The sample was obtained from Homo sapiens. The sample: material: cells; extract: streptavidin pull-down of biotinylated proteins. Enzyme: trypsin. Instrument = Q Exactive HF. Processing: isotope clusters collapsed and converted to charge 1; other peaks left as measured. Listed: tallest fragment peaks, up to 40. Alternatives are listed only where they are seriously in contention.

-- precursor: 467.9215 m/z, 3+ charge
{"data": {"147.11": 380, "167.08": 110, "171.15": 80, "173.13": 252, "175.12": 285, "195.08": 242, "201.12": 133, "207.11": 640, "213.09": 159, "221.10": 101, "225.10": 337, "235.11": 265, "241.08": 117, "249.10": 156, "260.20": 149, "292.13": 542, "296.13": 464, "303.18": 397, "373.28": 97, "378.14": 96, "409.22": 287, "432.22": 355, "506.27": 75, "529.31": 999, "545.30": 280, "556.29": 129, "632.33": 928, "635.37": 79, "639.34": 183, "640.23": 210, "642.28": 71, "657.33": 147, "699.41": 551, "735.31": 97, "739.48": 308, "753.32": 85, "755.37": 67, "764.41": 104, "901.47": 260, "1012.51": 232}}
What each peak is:
mz,ion
175.12,y1 +R
303.18,y2 +Q
432.22,y3 +E
545.30,y4 +L
632.33,y5 +S
225.10,b2 +SH
296.13,b3 +A
409.22,b4 +I
556.29,b5 +F
657.33,b6 +T
Peptide matches:
#1 SHAIFTISLEQR (tentative)
#2 SHAIFTISIEQR (tentative)
Observed mass: 1400.743 Da